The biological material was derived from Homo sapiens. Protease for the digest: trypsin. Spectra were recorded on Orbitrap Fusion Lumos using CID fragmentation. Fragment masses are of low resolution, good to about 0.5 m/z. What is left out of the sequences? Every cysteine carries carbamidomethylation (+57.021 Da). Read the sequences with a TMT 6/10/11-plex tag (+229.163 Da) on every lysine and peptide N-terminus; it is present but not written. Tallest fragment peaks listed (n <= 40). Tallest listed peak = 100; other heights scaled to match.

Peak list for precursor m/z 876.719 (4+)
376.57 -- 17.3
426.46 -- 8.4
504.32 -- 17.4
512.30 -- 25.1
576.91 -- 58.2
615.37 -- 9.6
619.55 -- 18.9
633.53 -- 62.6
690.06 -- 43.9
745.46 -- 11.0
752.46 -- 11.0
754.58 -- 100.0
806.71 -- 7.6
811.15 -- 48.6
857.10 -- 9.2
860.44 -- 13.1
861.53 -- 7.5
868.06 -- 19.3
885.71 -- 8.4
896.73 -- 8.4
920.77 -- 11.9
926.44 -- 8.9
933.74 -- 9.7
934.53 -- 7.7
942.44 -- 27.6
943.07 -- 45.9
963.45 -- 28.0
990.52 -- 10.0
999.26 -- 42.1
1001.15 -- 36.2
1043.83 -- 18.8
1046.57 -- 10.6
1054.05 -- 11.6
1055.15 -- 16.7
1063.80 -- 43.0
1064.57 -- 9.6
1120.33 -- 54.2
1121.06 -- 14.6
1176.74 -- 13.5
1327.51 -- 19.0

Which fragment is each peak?
754.58 is b12++; 633.53 is b10++; 576.91 is b9++; 1120.33 is y18++; 811.15 is b13++; 690.06 is b11++; 1063.80 is y17++; 999.26 is y16++; 1001.15 is b26+++; 963.45 is b25+++; 942.44 is y15++ or y6-NH3; 512.30 is b8++; 868.06 is b14++; 1327.51 is y22++; 1043.83 is b27+++ or y27-H2O+++; 504.32 is y2; 376.57 is b5++ or y1; 1176.74 is y19++; 860.44 is y5; 920.77 is b24+++; 1054.05 is b18++; 752.46 is b5; 745.46 is y4; 1046.57 is y7; 615.37 is b4; 857.10 is y13++; 885.71 is y14++; 896.73 is b15++; 426.46 is b6++; 806.71 is y12++; 861.53 is y5 M+1

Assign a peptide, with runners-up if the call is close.
QGSLHVGDEILEINGTNVTNHSVDQLQK
Confidence: almost certain

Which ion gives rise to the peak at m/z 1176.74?
The peak at m/z 1176.74 comes from y19++, that is, the last 19 residues (ILEINGTNVTNHSVDQLQK), charge 2+.